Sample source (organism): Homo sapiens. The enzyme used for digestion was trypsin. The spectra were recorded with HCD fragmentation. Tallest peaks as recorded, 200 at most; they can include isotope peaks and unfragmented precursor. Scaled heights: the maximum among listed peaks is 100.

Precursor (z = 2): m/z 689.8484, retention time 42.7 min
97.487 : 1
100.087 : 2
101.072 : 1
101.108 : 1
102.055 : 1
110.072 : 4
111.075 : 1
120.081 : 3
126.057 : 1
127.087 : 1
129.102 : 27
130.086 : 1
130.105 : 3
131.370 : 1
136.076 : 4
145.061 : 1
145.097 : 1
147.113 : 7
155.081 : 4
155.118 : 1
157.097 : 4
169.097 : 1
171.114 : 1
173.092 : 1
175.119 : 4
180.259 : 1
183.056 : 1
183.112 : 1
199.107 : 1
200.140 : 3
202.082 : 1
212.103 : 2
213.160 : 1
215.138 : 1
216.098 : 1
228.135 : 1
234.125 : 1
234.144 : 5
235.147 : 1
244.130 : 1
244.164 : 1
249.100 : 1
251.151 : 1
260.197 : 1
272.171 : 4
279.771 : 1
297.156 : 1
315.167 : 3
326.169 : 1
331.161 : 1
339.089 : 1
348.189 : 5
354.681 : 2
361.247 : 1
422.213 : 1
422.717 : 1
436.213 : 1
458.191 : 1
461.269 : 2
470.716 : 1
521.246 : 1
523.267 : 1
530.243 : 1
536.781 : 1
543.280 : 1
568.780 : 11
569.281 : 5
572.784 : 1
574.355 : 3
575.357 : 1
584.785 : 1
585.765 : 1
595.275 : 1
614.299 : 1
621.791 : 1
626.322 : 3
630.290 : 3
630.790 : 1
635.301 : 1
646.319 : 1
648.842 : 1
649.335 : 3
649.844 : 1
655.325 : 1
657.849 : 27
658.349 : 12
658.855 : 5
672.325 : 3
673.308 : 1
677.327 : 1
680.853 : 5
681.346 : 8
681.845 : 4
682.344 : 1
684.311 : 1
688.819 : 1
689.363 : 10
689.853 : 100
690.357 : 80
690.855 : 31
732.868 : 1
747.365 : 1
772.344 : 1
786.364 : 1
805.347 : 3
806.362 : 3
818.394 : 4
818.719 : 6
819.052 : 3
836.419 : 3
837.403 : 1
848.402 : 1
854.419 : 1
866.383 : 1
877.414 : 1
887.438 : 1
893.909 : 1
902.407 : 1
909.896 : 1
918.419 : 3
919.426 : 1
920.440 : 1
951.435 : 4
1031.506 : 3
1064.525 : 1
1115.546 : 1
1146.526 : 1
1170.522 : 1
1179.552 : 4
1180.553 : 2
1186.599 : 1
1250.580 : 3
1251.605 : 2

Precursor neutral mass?
1377.682 Da, calculated as (m/z − 1.00728) × 2.

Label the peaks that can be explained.
147.113 = y1 +K, 234.144 = y2 +S, 348.189 = y3 +N, 461.269 = y4 +L, 574.355 = y5 +L, 836.419 = y7 +M[Oxidation]D, 951.435 = y8 +D, 1064.525 = y9 +L, 1179.552 = y10 +D, 1250.580 = y11 +A, 200.140 = b2 +KA, 315.167 = b3 +D, 543.280 = b5 +LD, 805.347 = b7 +M[Oxidation]D, 918.419 = b8 +L, 1031.506 = b9 +L, 129.102 = y1-H2O, 130.086 = y1-NH3, 331.161 = y3-NH3, 818.394 = y7-H2O, 1186.599 = y11-CH4SO, 183.112 = b2-NH3, 297.156 = b3-H2O, 854.419 = b8-CH4SO, 101.108 = a1, 657.849 = precursor-CH4SO++, 680.853 = precursor-H2O++, 681.346 = precursor-NH3++, 130.105 = y1-H2O 13C, 235.147 = y2 13C, 575.357 = y5 13C, 658.349 = precursor-CH4SO++ 13C, 658.855 = precursor-CH4SO++ 13C2, 681.845 = precursor-NH3++ 13C, 682.344 = precursor-NH3++ 13C2, 919.426 = b8 13C, 1180.553 = y10 13C

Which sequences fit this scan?
KADLDM[Oxidation]DLLNSK
Confidence: 99%
Close rivals: none close

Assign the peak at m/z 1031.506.
It is b9 at m/z 1031.506: the first 9 residues (KADLDMDLL), charge 1+.